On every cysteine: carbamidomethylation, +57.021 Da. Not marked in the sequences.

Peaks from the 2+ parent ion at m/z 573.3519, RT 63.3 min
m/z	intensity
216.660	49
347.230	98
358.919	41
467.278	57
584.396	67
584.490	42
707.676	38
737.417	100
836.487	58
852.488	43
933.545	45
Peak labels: 737.417 [y6] | 347.230 [y2] | 836.487 [y7] | 467.278 [y8(2+)] | 933.545 [y8]
Best candidate: LVPVGYGIK[+72.0211]K
How sure: speculative, 35%
Next best: LVPVGYGIKK[+72.0211] (speculative, 5%)

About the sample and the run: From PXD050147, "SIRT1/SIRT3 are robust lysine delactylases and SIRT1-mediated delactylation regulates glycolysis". The origin of the sample is Homo sapiens. The sample: strain: HepG2; material: cells; health: hepatoblastoma; genotype: wild type; extract: lysine lactylation peptide enrichment (pan anti-Kla). Protease used: trypsin. Fragmentation by HCD; spectra measured on Q Exactive HF.